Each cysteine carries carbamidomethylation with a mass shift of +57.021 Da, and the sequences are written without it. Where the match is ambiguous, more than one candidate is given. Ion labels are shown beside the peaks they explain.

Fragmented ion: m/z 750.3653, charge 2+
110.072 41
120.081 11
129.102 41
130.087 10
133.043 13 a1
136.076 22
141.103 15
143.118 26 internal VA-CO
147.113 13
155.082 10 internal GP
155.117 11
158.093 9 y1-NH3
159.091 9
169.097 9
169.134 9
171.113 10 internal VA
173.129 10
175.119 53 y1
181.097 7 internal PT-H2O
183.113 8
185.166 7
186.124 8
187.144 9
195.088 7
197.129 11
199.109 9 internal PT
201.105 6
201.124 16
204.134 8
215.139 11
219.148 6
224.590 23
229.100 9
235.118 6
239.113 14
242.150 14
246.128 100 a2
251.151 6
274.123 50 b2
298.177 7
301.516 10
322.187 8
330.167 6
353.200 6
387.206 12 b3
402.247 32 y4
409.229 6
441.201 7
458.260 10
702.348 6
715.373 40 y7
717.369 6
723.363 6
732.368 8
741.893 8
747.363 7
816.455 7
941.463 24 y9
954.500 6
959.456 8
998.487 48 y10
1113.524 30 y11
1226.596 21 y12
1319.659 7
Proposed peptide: CLLDGPEPTDGVAR (99%)
Intensity explained: 50%; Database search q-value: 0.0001; Stretches of unproven order: C1-L2, P6-E7, P8-D10, G11-A13

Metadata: Sample source (organism): Streptomyces peucetius subsp. caesius. Digestion: trypsin. MS instrument: Q Exactive HF | fragmentation: HCD.